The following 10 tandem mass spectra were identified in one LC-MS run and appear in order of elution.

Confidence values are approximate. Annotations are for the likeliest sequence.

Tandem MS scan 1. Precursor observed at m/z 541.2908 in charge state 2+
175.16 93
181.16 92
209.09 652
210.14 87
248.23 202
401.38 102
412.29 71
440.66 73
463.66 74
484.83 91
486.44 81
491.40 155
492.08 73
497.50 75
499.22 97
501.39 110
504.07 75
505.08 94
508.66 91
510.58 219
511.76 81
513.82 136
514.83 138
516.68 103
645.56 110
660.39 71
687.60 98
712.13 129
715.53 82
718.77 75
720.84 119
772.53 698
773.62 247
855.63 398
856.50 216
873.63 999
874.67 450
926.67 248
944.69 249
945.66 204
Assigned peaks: y1 +R at 175.16; y3 +IL at 401.38; y6 +ANE at 715.53; y7 +G at 772.53; y8 +T at 873.63; y9 +A at 944.69; b2 +HA at 209.09; y9-H2O at 926.67; a2 at 181.16; y7 M+1 at 773.62; y8 M+1 at 874.67
Potential peptides:
  HATGANEILR (prob. 99%)
PTMs: none
Elemental formula: C45H76N16O15
Monoisotopic mass: 1080.5676 Da
Measured neutral mass: 1080.567 Da

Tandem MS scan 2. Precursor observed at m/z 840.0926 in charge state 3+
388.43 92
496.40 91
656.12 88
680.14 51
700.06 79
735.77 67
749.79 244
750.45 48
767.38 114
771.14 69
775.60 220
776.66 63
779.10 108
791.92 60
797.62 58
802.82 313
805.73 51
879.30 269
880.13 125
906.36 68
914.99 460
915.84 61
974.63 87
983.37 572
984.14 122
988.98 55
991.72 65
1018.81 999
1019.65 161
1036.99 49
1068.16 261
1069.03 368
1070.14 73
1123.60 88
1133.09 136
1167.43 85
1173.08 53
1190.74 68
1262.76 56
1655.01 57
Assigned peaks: y6 at 775.60; y6++ at 388.43; y8 +TD at 991.72; y8++ at 496.40; y11++ +YED at 700.06; y12++ +A at 735.77; y13++ +S at 779.10; y15++ +SL at 879.30; y17++ +HA at 983.37; y17+++ at 656.12; y18++ +A at 1018.81; y19++ +V at 1068.16; y21++ +AQ at 1167.43; y22+++ +A at 802.82; y6 M+1 at 776.66
Potential peptides:
  LAAQVAHASLSAYEDTDSQTRKR (prob. 99%)
PTMs: none
Elemental formula: C105H172N34O38
Monoisotopic mass: 2517.2572 Da
From protein: Peptidyl-tRNA hydrolase (pth, A0A8T5CFV9)
Protein positions: 18-40
Species: Haloferax volcanii
Measured neutral mass: 2517.256 Da

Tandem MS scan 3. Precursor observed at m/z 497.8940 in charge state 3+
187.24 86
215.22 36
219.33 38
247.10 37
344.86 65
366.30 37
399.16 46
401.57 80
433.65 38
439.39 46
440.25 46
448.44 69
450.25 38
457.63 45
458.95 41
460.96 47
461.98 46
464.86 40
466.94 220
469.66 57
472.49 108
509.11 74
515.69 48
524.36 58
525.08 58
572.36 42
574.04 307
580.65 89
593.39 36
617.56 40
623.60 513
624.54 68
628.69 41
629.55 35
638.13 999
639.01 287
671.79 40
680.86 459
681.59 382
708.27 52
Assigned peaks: y7++ at 466.94; y8++ +D at 524.36; y9++ +V at 574.04; y10++ +V at 623.60; y11++ +D at 680.86; b2 +MD at 247.10
Potential peptides:
  MDVVDYSEDKYK (prob. 99%)
PTMs: none
Elemental formula: C65H98N14O24S
Monoisotopic mass: 1490.6599 Da
Measured neutral mass: 1490.660 Da

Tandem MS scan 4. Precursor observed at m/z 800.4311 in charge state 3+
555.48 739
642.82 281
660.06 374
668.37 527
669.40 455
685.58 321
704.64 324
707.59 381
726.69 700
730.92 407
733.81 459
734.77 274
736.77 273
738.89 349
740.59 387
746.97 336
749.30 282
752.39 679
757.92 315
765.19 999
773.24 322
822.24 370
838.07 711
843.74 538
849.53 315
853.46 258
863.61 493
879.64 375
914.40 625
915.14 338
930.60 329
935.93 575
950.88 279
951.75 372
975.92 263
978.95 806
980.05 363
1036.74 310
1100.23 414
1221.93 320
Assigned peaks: y5 at 555.48; y7 +GN at 726.69; y8 +H at 863.61; y9 +S at 950.88; y12 +GLT at 1221.93; y13++ +I at 668.37; y14++ +H at 736.77; y15++ +G at 765.19; y18++ +GKI at 914.40; y19++ +E at 978.95; y21++ +KD at 1100.23; b8-H2O at 853.46
Potential peptides:
  EAKDEGKIGHIGLTSHGNPGLIR (prob. 99%)
PTMs: none
Elemental formula: C103H171N33O33
Monoisotopic mass: 2398.2717 Da
Measured neutral mass: 2398.271 Da

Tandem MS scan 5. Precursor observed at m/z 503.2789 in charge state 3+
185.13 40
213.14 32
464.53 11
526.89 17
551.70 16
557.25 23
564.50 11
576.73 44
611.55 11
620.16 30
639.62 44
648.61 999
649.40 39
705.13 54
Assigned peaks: y10++ at 576.73; y11++ +S at 620.16; y12++ +G at 648.61; y13++ +I at 705.13; b2 +VI at 213.14; a2 at 185.13
Potential peptides:
  VIGSGTVLDTSRFR (prob. 90%)
PTMs: none
Elemental formula: C65H110N20O21
Monoisotopic mass: 1506.8154 Da
Measured neutral mass: 1506.815 Da

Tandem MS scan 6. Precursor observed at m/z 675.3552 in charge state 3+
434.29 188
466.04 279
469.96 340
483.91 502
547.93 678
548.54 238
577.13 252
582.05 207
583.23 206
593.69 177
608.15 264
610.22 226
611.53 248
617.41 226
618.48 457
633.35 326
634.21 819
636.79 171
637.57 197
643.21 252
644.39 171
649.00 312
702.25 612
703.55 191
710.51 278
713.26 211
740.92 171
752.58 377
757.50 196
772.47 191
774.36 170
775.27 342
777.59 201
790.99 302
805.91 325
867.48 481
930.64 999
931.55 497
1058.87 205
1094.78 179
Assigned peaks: y6 at 702.25; y8 +PM at 930.64; y8++ at 466.04; y11++ +DVQ at 636.79; y14++ +VAA at 757.50; b6 at 610.22; b8 +AA at 752.58; b9 +D at 867.48; b9++ at 434.29; b10++ +V at 483.91; b11 +Q at 1094.78; b11++ at 547.93; b14++ +PMP at 710.51; b15++ +E at 775.27; y8 M+1 at 931.55
Potential peptides:
  GRPSLVAADVQPMPETVEK (prob. 99%)
PTMs: none
Elemental formula: C87H146N24O29S
Monoisotopic mass: 2023.0408 Da
Measured neutral mass: 2023.044 Da

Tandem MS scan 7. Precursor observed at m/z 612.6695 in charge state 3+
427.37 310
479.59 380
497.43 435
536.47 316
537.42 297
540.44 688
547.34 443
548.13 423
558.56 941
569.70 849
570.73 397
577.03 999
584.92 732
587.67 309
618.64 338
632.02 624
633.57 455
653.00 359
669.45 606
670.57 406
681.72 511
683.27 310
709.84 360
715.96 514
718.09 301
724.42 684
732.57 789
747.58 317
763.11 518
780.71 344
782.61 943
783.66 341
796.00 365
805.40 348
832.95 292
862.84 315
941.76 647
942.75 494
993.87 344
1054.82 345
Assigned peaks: y3 +HDR at 427.37; y4 +L at 540.44; y5 +E at 669.45; y6 +L at 782.61; b9 at 941.76; b10 +L at 1054.82; y6 M+1 at 783.66; b9 M+1 at 942.75
Potential peptides:
  RIEELTAAGLLELHDR (prob. 90%)
PTMs: none
Elemental formula: C79H134N24O26
Monoisotopic mass: 1834.9901 Da
From protein: Helix-turn-helix domain-containing protein (FQA18_03550, A0A558GDY5)
Protein positions: 45-60
Species: Haloferax volcanii
Measured neutral mass: 1834.987 Da

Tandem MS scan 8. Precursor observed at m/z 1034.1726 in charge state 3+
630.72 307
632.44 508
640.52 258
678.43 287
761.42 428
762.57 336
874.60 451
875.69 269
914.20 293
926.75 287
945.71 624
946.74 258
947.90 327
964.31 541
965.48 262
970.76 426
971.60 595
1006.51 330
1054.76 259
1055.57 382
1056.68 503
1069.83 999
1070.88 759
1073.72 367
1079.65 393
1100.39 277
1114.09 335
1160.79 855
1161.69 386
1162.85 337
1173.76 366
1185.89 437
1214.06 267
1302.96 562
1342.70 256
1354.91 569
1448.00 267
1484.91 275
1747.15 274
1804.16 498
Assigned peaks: y5 at 632.44; y6 +E at 761.42; y7 +L at 874.60; y8 +A at 945.71; y9 +Q at 1073.72; y10 +S at 1160.79; y12 +GH at 1354.91; y19++ at 1056.68; y20++ +S at 1100.39; b11 at 1173.76; b12 +E at 1302.96; b16 at 1747.15; b17 +G at 1804.16; b21++ at 1114.09; b20-H2O++ at 1069.83; y7 M+1 at 875.69; y8 M+1 at 946.74; y10 M+1 at 1161.69
Potential peptides:
  LSSLEDRTSALESEVEGHSQALETLNER (prob. 90%)
PTMs: none
Elemental formula: C127H210N38O52
Monoisotopic mass: 3099.4956 Da
From protein: Chromosome segregation protein (JK351_18910, A0A8T5CUP5)
Protein positions: 79-106
Species: Haloferax volcanii
Measured neutral mass: 3099.496 Da

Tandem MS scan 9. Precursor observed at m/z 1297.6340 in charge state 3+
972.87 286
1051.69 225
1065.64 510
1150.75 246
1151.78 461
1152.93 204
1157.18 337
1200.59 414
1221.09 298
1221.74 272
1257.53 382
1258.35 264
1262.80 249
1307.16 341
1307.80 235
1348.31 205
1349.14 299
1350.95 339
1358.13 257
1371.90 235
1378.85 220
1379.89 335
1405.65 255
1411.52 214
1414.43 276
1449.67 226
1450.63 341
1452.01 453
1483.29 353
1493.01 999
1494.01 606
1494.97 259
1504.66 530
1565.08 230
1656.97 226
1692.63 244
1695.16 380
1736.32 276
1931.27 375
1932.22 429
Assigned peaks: y11 at 1065.64; y14 +ATL at 1350.95; y15 +T at 1452.01; y17 +NE at 1695.16; y22++ at 1151.78; y23++ +P at 1200.59; y24++ +N at 1257.53; b9 at 1051.69; b10 +V at 1150.75; b12 +EV at 1378.85; b13 +N at 1493.01; b17 at 1931.27; b26++ at 1449.67; b24-H2O++ at 1348.31; b13 M+1 at 1494.01; b17 M+1 at 1932.22
Potential peptides:
  SEAMRSFELVEVNPILDEHNETATLATELAASAFGK (prob. 90%)
PTMs: none
Elemental formula: C169H268N44O59S
Monoisotopic mass: 3889.9044 Da
From protein: Arginase (rocF, A0A558GEV3)
Protein positions: 262-297
Species: Haloferax volcanii
Measured neutral mass: 3889.880 Da

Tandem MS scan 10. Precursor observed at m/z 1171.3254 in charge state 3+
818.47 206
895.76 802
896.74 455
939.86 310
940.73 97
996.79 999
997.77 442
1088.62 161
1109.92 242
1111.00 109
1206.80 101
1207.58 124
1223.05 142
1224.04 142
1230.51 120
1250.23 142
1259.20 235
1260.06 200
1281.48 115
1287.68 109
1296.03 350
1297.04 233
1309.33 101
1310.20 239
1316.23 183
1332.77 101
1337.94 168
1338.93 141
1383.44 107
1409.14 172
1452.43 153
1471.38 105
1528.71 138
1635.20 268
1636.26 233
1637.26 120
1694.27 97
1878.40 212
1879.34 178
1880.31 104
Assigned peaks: y8 at 895.76; y9 +T at 996.79; y12 +EGI at 1296.03; y13 +I at 1409.14; y15 +PE at 1635.20; y15++ at 818.47; y26++ at 1316.23; b12 at 1223.05; b13 +D at 1337.94; b20 at 1878.40; b20++ at 939.86; b27++ at 1309.33; y10 or b11 at 1109.92; y8 M+1 at 896.74; y9 M+1 at 997.77; y12 M+1 at 1297.04; b13 M+1 at 1338.93; y15 M+1 at 1636.26; b20 M+1 at 1879.34
Potential peptides:
  LLAEGIDGLRALDGGGLANAPEIEGITPLLINVAR (prob. 90%)
PTMs: none
Elemental formula: C155H263N43O49
Monoisotopic mass: 3510.9410 Da
From protein: NADPH-dependent F420 reductase (npdG, A0A558GCE4)
Protein positions: 175-209
Species: Haloferax volcanii
Measured neutral mass: 3510.954 Da

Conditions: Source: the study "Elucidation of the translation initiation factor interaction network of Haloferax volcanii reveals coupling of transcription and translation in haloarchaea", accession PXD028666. The analysed material came from Haloferax volcanii. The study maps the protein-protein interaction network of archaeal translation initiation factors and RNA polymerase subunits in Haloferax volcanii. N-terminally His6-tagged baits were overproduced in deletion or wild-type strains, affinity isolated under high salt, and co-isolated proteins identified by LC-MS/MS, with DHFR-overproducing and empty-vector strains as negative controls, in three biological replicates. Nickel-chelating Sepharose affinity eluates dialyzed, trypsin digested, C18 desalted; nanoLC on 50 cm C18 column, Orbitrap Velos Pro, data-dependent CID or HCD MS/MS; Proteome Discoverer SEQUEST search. Conditions of this sample: material: cytoplasmic extract, nickel affinity eluate; extract: His6-tag co-affinity isolation, tryptic digest. The protease here was trypsin. Fragmentation by CID; spectra measured on LTQ Orbitrap Velos. Fragment m/z values are accurate only to about 0.5.